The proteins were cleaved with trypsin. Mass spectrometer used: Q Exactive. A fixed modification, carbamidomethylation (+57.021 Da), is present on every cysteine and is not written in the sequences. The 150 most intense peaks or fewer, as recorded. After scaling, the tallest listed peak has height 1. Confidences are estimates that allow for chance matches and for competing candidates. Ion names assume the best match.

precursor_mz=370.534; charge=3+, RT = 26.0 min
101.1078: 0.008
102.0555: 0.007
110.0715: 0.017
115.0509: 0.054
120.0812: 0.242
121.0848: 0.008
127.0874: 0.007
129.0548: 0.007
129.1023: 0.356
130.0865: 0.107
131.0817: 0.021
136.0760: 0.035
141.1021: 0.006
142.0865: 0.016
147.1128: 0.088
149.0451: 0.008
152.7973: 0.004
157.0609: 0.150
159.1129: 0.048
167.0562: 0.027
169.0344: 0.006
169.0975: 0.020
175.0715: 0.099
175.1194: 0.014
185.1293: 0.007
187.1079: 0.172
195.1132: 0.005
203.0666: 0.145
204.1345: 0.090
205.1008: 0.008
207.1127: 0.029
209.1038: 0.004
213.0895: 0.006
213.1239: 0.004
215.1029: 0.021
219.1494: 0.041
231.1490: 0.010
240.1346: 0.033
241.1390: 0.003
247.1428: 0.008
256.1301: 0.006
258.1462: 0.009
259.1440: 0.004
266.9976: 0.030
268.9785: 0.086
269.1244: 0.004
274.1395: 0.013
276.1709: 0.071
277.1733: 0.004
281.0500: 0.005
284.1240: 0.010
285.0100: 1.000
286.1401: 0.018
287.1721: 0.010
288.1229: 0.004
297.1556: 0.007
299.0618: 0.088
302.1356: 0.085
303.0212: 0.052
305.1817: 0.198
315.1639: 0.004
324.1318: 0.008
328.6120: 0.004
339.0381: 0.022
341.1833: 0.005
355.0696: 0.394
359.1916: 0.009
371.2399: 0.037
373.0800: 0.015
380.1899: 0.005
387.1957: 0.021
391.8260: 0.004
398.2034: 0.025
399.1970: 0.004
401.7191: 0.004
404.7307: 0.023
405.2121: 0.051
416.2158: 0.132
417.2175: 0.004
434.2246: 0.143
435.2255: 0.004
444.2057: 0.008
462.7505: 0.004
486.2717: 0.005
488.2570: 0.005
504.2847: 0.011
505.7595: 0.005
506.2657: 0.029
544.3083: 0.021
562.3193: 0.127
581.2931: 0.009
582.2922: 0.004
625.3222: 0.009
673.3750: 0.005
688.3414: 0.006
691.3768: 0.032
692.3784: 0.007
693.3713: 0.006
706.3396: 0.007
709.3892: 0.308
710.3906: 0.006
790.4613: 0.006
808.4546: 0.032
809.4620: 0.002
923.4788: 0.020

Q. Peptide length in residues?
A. The peptide has 10 residues.

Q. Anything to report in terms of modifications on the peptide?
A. No modifications to list.

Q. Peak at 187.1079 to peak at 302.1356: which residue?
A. The two peaks differ by 115.0277; this matches aspartate (D), residue mass 115.0269.

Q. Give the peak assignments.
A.
y1 +K 147.1128
y2 +G 204.1345
y3 +T 305.1817
y4 +E 434.2246
y5 +K 562.3193
y6 +F 709.3892
y7 +V 808.4546
y7++ 404.7307
y8 +D 923.4788
y9++ +S 505.7595
b2 +VS 187.1079
b3 +D 302.1356
y1-H2O 129.1023
y1-NH3 130.0865
y3-H2O 287.1721
y4-H2O 416.2158
y4-NH3++ 209.1038
y5-H2O 544.3083
y6-H2O 691.3768
b2-H2O 169.0975
b3-H2O 284.1240
a2 159.1129
a3 274.1395
internal-KET-H2O 341.1833
internal-KET 359.1916
internal-FKE 405.2121
internal-VFKE 504.2847
Imm-K 101.1078
Imm-E 102.0555
Imm-F 120.0812
Imm-F M+1 121.0848
y4-H2O M+1 417.2175
y4 M+1 435.2255
y6-H2O M+1 692.3784
y6 M+1 710.3906
y7 M+1 809.4620

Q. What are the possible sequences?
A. VSDVFKETGK [very high, 99%]

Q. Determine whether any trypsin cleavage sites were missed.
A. 1 in total, after K6.

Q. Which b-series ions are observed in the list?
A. b2 and b3.

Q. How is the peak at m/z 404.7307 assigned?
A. What appears at m/z 404.7307 is y7++, namely the last 7 residues (VFKETGK), charge 2+.